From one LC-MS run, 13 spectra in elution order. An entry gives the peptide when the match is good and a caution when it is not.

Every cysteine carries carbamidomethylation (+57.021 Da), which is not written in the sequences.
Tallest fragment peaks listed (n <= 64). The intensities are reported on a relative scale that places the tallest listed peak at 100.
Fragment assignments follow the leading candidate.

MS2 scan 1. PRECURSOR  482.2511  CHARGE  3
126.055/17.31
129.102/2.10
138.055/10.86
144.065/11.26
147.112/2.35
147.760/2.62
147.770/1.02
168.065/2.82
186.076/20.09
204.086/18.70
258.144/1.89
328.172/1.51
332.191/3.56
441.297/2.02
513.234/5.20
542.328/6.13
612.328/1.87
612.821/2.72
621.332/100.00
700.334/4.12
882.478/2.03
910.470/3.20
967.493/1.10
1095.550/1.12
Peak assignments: 147.112 -> y1+, 332.191 -> y3+, 542.328 -> y5+, 328.172 -> b3+, 700.334 -> b7+, 910.470 -> b9+, 967.493 -> b10+, 1095.550 -> b11+, 129.102 -> y1-H2O+, 258.144 -> y2-NH3+, 882.478 -> a9+, 138.055 -> ox HexNAc fragment, 144.065 -> ox HexNAc fragment, 168.065 -> ox HexNAc-2H2O, 186.076 -> ox HexNAc-H2O, 204.086 -> ox HexNAc, 621.332 -> Y0++
Putative IDs:
  GRNPSSTPLGQK and O-linked sugar of composition HexNAc1 (+203.079 Da), position not fixed by the fragments (confidence 0.90)

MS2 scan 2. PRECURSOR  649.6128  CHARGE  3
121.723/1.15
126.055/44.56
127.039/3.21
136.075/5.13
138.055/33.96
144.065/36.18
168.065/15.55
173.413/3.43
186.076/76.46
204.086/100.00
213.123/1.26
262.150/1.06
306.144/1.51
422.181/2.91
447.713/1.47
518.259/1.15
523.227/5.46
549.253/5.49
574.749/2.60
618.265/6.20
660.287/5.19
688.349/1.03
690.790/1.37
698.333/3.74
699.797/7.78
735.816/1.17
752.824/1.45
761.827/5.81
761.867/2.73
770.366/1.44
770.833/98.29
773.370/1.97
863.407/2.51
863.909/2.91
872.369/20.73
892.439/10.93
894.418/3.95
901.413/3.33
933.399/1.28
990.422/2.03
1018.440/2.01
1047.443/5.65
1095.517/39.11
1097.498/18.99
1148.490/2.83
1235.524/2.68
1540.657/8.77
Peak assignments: 262.150 -> y2+, 422.181 -> y3+, 523.227 -> y4+, 660.287 -> y5+, 773.370 -> y6+, 933.399 -> y7+, 990.422 -> y8+, 1047.443 -> y9+, 1148.490 -> y10+, 574.749 -> y10++, 1235.524 -> y11+, 618.265 -> y11++, 699.797 -> y12++, 306.144 -> b3+, 1018.440 -> b10+, 690.790 -> y12-H2O++, 138.055 -> ox HexNAc fragment, 144.065 -> ox HexNAc fragment, 168.065 -> ox HexNAc-2H2O, 186.076 -> ox HexNAc-H2O, 204.086 -> ox HexNAc, 770.833 -> Y0++, 872.369 -> Y1++, 1540.657 -> Y0+, 136.075 -> imm. Y
Putative IDs:
  AAYSTGGCLHTCSR with O-linked sugar of composition HexNAc2 (+406.159 Da); the site is not settled (confidence 0.90)

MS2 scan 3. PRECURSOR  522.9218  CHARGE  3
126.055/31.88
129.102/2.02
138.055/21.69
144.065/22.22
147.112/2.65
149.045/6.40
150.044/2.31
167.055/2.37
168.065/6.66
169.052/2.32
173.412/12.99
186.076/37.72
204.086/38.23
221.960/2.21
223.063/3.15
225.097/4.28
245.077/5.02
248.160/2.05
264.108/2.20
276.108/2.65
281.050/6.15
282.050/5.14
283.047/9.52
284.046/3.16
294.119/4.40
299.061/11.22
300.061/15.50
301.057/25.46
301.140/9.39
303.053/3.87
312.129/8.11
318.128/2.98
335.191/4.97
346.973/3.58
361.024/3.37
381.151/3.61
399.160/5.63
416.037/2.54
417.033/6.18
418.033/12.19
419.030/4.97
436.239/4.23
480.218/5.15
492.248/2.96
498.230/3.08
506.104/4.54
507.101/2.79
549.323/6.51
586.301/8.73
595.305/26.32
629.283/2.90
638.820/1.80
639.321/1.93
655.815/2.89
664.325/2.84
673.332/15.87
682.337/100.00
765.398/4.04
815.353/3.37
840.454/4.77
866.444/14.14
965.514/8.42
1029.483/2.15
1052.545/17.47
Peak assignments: 147.112 -> y1+, 248.160 -> y2+, 335.191 -> y3+, 436.239 -> y4+, 549.323 -> y5+, 765.398 -> y7+, 866.444 -> y8+, 965.514 -> y9+, 1052.545 -> y10+, 595.305 -> y11++, 638.820 -> y12++, 312.129 -> b3+, 399.160 -> b4+, 498.230 -> b5+, 815.353 -> b8+, 1029.483 -> b10+, 129.102 -> y1-H2O+, 586.301 -> y11-H2O++, 294.119 -> b3-H2O+, 381.151 -> b4-H2O+, 480.218 -> b5-H2O+, 138.055 -> ox HexNAc fragment, 144.065 -> ox HexNAc fragment, 168.065 -> ox HexNAc-2H2O, 186.076 -> ox HexNAc-H2O, 204.086 -> ox HexNAc, 682.337 -> Y0++, 225.097 -> internal-SH, 318.128 -> internal-TTD, 639.321 -> y12++ isotope
Putative IDs:
  SSHSVTTDLTSTK with O-linked sugar of composition HexNAc1 (+203.079 Da) (unlocalised) (confidence 0.90)

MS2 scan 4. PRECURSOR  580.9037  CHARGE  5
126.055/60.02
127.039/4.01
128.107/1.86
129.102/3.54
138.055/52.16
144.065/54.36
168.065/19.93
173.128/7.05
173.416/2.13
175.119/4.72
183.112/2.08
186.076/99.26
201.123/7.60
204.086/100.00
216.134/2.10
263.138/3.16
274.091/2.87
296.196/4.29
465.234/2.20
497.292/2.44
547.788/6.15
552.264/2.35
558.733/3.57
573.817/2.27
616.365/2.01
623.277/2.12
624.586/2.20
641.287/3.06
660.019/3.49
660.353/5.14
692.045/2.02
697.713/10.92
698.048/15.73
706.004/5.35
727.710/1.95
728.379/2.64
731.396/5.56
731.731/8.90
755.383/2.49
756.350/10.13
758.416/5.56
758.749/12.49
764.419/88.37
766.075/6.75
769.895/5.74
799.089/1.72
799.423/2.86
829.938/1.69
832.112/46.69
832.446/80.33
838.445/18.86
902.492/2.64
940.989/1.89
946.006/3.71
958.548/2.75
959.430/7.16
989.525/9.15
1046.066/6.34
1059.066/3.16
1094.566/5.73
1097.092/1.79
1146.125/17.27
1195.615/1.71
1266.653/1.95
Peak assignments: 175.119 -> y1+, 497.292 -> y4+, 755.383 -> y6+, 1094.566 -> y9+, 547.788 -> y9++, 1195.615 -> y10+, 1266.653 -> y11+, 838.445 -> y15++, 902.492 -> y16++, 946.006 -> y17++, 989.525 -> y18++, 660.019 -> y18+++, 1046.066 -> y19++, 697.713 -> y19+++, 731.396 -> y20+++, 201.123 -> b2+, 616.365 -> b6+, 1059.066 -> b20++, 829.938 -> y15-NH3++, 183.112 -> b2-H2O+, 296.196 -> b3-H2O+, 173.128 -> a2+, 138.055 -> ox HexNAc fragment, 144.065 -> ox HexNAc fragment, 168.065 -> ox HexNAc-2H2O, 186.076 -> ox HexNAc-H2O, 204.086 -> ox HexNAc, 764.419 -> Y0+++, 832.112 -> Y1+++, 1146.125 -> Y0++, 216.134 -> internal-SK, 660.353 -> y18+++ isotope, 698.048 -> y19+++ isotope, 731.731 -> y20+++ isotope, 832.446 -> Y1+++ isotope
Putative IDs:
  VTLSSKPQALATPNKEEHGKR plus O-linked sugar of composition HexNAc3 (+609.238 Da), site not determined (confidence 0.90)

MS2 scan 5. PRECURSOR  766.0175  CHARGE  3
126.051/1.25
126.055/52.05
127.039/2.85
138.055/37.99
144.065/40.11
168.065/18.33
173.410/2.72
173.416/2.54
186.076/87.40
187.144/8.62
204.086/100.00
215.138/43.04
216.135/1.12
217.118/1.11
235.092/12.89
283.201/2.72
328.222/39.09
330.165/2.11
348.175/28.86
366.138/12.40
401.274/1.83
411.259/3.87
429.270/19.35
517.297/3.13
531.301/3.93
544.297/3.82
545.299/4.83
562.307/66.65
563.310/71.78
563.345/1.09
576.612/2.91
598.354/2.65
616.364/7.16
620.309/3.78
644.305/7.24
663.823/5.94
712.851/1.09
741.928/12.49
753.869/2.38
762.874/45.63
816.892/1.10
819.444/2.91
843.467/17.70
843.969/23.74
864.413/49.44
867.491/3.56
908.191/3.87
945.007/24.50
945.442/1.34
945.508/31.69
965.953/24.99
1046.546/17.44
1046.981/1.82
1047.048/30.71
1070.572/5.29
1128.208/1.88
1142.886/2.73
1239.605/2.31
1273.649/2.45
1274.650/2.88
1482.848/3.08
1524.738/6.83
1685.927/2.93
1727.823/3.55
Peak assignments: none made
Putative IDs: no confident match

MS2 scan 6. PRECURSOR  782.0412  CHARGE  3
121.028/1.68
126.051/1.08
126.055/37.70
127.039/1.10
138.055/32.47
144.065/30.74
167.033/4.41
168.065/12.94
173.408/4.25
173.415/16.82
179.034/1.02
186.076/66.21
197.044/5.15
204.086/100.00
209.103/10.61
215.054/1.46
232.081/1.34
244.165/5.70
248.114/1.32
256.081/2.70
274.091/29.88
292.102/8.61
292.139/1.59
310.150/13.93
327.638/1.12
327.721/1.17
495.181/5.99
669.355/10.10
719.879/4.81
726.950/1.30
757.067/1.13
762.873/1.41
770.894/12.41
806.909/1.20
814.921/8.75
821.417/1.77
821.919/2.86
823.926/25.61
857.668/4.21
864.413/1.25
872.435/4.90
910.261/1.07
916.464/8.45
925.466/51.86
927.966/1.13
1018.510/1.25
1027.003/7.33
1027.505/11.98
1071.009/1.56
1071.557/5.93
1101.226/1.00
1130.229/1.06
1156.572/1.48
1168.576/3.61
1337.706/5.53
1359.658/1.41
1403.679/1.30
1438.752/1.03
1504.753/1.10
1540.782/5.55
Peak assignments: none made
Putative IDs: unidentified

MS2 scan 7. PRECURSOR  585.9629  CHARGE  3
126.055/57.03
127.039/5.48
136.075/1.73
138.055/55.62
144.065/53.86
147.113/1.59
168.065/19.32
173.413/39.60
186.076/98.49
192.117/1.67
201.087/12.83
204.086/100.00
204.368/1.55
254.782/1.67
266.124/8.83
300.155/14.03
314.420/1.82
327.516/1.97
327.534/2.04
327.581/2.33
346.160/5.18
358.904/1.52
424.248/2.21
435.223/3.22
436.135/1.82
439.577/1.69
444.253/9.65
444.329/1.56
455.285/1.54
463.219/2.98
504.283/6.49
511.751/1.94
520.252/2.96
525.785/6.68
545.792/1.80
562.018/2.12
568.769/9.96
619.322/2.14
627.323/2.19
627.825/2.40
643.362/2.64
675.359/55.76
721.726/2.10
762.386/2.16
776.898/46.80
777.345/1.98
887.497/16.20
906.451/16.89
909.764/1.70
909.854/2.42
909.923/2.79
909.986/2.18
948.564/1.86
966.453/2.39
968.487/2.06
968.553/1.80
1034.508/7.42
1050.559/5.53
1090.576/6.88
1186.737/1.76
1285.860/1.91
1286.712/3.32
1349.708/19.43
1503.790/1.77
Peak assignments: 147.113 -> y1+, 504.283 -> y4+, 887.497 -> y8+, 444.253 -> y8++, 1050.559 -> y9+, 525.785 -> y9++, 201.087 -> b2+, 300.155 -> b3+, 463.219 -> b4+, 435.223 -> a4+, 138.055 -> ox HexNAc fragment, 144.065 -> ox HexNAc fragment, 168.065 -> ox HexNAc-2H2O, 186.076 -> ox HexNAc-H2O, 204.086 -> ox HexNAc, 675.359 -> Y0++, 776.898 -> Y1++, 1349.708 -> Y0+, 136.075 -> imm. Y
Putative IDs:
  AEVYPS(+406.16)AKPM(+15.99)IK (confidence 0.90)

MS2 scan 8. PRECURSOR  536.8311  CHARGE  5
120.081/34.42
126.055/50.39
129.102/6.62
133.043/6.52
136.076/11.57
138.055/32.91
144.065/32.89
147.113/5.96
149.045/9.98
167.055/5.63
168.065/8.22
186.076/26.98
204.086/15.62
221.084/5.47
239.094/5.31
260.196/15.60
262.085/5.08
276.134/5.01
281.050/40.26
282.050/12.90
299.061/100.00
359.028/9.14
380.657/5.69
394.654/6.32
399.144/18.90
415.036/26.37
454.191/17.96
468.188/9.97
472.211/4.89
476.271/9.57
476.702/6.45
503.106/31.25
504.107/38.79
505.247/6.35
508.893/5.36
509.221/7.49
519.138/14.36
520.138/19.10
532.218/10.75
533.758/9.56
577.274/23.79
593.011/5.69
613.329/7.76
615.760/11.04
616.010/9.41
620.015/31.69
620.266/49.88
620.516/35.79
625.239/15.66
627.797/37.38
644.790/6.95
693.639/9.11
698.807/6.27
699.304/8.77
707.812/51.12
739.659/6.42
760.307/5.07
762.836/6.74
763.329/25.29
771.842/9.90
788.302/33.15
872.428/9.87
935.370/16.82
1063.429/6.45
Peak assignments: 147.113 -> y1+, 260.196 -> y2+, 476.271 -> y4+, 613.329 -> y5+, 872.428 -> y7+, 505.247 -> y8++, 533.758 -> y9++, 577.274 -> y10++, 627.797 -> y11++, 707.812 -> y12++, 472.211 -> y12+++, 771.842 -> y13++, 693.639 -> y17+++, 262.085 -> b2+, 399.144 -> b3+, 625.239 -> b5+, 788.302 -> b6+, 394.654 -> b6++, 935.370 -> b7+, 468.188 -> b7++, 1063.429 -> b8+, 532.218 -> b8++, 129.102 -> y1-H2O+, 698.807 -> y12-H2O++, 699.304 -> y12-NH3++, 762.836 -> y13-H2O++, 763.329 -> y13-NH3++, 760.307 -> a6+, 138.055 -> ox HexNAc fragment, 144.065 -> ox HexNAc fragment, 168.065 -> ox HexNAc-2H2O, 186.076 -> ox HexNAc-H2O, 204.086 -> ox HexNAc, 620.015 -> Y0++++, 276.134 -> internal-FQ, 120.081 -> imm. F, 133.043 -> imm. C(cam), 136.076 -> imm. Y, 620.266 -> Y0++++ isotope, 620.516 -> Y0++++ 2nd isotope
Putative IDs:
  TCHPEYFQCTSGHCVHSELK with O-linked sugar of composition HexNAc1 (+203.079 Da); the site is not settled (confidence 0.90)

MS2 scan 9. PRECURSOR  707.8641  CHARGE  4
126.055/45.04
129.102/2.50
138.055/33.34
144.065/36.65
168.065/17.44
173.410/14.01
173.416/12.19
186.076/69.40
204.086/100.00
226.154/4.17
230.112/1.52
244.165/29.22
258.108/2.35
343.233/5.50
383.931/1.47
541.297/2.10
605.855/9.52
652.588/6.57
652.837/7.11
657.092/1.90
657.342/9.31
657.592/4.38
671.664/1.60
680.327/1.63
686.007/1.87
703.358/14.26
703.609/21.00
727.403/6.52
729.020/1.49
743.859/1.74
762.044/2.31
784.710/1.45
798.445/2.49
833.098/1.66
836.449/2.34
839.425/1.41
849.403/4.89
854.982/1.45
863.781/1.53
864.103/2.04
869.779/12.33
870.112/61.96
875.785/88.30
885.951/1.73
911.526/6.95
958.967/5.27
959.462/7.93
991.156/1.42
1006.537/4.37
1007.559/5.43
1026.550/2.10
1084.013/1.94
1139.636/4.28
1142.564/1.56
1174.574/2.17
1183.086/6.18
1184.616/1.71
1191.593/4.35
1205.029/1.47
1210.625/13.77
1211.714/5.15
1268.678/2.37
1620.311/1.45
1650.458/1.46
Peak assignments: 244.165 -> y2+, 343.233 -> y3+, 798.445 -> y7+, 911.526 -> y8+, 1026.550 -> y9+, 1139.636 -> y10+, 1268.678 -> y11+, 727.403 -> y13++, 1184.616 -> y21++, 833.098 -> y22+++, 258.108 -> b2+, 743.859 -> b13++, 686.007 -> b18+++, 1191.593 -> b21++, 129.102 -> y1-H2O+, 226.154 -> y2-H2O+, 839.425 -> b7-NH3+, 849.403 -> b15-NH3++, 1084.013 -> b19-NH3++, 1183.086 -> b21-NH3++, 230.112 -> a2+, 138.055 -> ox HexNAc fragment, 144.065 -> ox HexNAc fragment, 168.065 -> ox HexNAc-2H2O, 186.076 -> ox HexNAc-H2O, 204.086 -> ox HexNAc, 657.092 -> Y0++++, 875.785 -> Y0+++
Putative IDs:
  QETQKIQSNDGKELDINNQVVPK plus O-linked sugar of composition HexNAc1 (+203.079 Da), site not determined (confidence 0.90)

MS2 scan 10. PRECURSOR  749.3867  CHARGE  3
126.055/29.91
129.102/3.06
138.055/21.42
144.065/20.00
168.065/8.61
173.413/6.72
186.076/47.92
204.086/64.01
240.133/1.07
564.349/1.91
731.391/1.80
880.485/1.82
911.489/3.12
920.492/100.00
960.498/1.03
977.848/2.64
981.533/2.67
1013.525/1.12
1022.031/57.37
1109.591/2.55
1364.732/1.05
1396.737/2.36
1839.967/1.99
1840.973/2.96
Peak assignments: none made
Putative IDs: no peptide assigned

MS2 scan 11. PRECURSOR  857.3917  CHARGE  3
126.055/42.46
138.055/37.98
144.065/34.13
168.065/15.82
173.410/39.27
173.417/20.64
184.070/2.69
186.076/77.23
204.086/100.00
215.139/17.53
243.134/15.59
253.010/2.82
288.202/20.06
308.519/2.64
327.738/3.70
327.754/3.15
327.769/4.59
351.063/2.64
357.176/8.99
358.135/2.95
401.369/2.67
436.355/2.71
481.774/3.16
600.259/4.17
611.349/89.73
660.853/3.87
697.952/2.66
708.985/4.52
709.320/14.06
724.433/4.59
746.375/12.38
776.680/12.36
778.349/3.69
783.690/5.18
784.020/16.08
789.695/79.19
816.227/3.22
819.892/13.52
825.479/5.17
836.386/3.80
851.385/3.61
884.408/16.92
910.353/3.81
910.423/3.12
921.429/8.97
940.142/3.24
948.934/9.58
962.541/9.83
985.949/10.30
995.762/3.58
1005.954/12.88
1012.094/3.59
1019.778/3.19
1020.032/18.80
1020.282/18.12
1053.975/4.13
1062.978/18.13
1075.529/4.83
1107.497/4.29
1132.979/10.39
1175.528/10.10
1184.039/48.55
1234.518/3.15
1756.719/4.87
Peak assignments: 288.202 -> y2+, 611.349 -> y5+, 724.433 -> y6+, 825.479 -> y7+, 962.541 -> y8+, 481.774 -> y8++, 746.375 -> y13++, 819.892 -> y14++, 884.408 -> y15++, 948.934 -> y16++, 1005.954 -> y17++, 1062.978 -> y18++, 708.985 -> y18+++, 243.134 -> b2+, 357.176 -> b3+, 600.259 -> b5+, 1756.719 -> b15+, 1053.975 -> y18-H2O++, 215.139 -> a2+, 138.055 -> ox HexNAc fragment, 144.065 -> ox HexNAc fragment, 168.065 -> ox HexNAc-2H2O, 186.076 -> ox HexNAc-H2O, 204.086 -> ox HexNAc, 789.695 -> Y0+++, 1184.039 -> Y0++, 358.135 -> internal-ENN
Putative IDs:
  LENNEEM(+15.99)GDEEVHT(+203.08)IPPELR (confidence 0.90)

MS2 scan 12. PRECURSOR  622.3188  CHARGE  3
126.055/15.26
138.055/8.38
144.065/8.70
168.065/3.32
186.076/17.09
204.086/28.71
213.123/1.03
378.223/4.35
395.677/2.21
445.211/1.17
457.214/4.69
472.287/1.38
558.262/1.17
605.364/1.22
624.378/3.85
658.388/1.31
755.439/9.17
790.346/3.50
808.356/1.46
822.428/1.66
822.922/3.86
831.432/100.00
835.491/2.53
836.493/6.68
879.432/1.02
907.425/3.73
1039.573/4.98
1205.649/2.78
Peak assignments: 472.287 -> y4+, 658.388 -> y6+, 755.439 -> y7+, 378.223 -> y7++, 1205.649 -> y11+, 457.214 -> b5+, 558.262 -> b6+, 808.356 -> b8+, 907.425 -> b9+, 836.493 -> y8-H2O+, 790.346 -> b8-H2O+, 395.677 -> b8-H2O++, 445.211 -> b9-H2O++, 879.432 -> a9+, 138.055 -> ox HexNAc fragment, 144.065 -> ox HexNAc fragment, 168.065 -> ox HexNAc-2H2O, 186.076 -> ox HexNAc-H2O, 204.086 -> ox HexNAc, 831.432 -> Y0++
Putative IDs:
  RGGADTYSVPSVLSPR and O-linked sugar of composition HexNAc1 (+203.079 Da), position not fixed by the fragments (confidence 0.90)

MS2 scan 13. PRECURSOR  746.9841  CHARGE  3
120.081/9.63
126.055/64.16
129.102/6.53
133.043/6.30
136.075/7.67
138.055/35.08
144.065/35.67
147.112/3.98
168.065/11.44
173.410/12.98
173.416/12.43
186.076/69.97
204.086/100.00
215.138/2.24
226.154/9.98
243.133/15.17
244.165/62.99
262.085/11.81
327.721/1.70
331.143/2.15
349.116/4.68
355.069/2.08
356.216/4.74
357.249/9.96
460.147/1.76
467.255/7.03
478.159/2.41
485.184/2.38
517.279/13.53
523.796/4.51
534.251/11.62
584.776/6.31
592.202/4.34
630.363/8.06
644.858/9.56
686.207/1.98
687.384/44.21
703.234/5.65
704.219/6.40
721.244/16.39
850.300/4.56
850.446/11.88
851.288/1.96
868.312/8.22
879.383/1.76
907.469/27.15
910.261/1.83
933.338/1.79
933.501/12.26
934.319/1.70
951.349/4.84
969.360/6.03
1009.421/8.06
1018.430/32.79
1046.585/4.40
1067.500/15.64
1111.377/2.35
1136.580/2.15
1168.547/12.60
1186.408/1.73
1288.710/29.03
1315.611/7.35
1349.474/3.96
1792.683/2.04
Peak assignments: 147.112 -> y1+, 244.165 -> y2+, 357.249 -> y3+, 517.279 -> y4+, 630.363 -> y5+, 687.384 -> y6+, 850.446 -> y7+, 907.469 -> y8+, 1067.500 -> y9+, 534.251 -> y9++, 1168.547 -> y10+, 584.776 -> y10++, 1315.611 -> y11+, 262.085 -> b2+, 349.116 -> b3+, 478.159 -> b4+, 592.202 -> b5+, 721.244 -> b6+, 868.312 -> b7+, 969.360 -> b8+, 1186.408 -> b10+, 1349.474 -> b11+, 1792.683 -> b15+, 129.102 -> y1-H2O+, 226.154 -> y2-H2O+, 879.383 -> y15-NH3++, 460.147 -> b4-H2O+, 703.234 -> b6-H2O+, 704.219 -> b6-NH3+, 850.300 -> b7-H2O+, 851.288 -> b7-NH3+, 951.349 -> b8-H2O+, 1111.377 -> b9-H2O+, 138.055 -> ox HexNAc fragment, 144.065 -> ox HexNAc fragment, 168.065 -> ox HexNAc-2H2O, 186.076 -> ox HexNAc-H2O, 204.086 -> ox HexNAc, 1018.430 -> Y0++, 331.143 -> internal-GLC, 120.081 -> imm. F, 133.043 -> imm. C(cam), 136.075 -> imm. Y
Putative IDs:
  TCSENEFTCGYGLCIPK with O-linked sugar of composition HexNAc1 (+203.079 Da) (unlocalised) (confidence 0.90)

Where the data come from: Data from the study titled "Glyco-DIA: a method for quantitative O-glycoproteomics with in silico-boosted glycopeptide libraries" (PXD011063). The specimen is from Homo sapiens. Experimental condition: material: cells; extract: tryptic digest, VVA lectin enrichment (Tn glycopeptides). Peptides were generated by digestion with trypsin. For these measurements the instrument was Orbitrap Fusion and fragmentation was done by HCD.